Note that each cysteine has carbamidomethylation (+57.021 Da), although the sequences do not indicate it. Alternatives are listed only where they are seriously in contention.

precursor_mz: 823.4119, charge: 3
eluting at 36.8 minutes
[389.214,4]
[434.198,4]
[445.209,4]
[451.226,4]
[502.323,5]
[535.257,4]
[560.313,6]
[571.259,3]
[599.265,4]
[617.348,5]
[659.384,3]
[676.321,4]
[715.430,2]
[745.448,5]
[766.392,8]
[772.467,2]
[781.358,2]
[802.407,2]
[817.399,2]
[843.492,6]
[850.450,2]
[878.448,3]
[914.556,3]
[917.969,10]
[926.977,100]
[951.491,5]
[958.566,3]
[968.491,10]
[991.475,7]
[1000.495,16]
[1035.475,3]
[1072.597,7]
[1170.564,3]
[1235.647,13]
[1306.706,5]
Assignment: NGPSLM(ox)PGGSFTAYNNVKDILEK, high
Molecular formula: C108H170N28O36S
Theoretical neutral mass: 2467.2053 Da
Precursor mass error: +3.5 ppm
Bond coverage: 11 of 22
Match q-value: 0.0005
Measured neutral mass: 2467.214 Da
Residues whose order the peaks leave open: N1-G2, P3-L5, G8-T12, N16-V17, I20-K23
Peak assignments: 502.323 y4, 617.348 y5, 745.448 y6, 958.566 y8, 1072.597 y9, 1235.647 y10, 1306.706 y11, 878.448 y16(2+), 926.977 y17(2+), 1000.495 y18(2+), 766.392 y21(3+), 917.969 y17-H2O(2+), 968.491 y18-CH4SO(2+), 991.475 y18-H2O(2+), 451.226 b5-H2O, 817.399 precursor-H2O(3+), 445.209 internal-PSLM(ox)

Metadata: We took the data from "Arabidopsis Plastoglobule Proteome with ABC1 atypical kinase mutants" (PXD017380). The biological source of the sample is Arabidopsis thaliana. Sample details: strain: Col-0; time: 2.5 weeks growth; medium: soil, 16 hour photoperiod. Proteins were subjected to digestion with trypsin. Instrument: Q Exactive.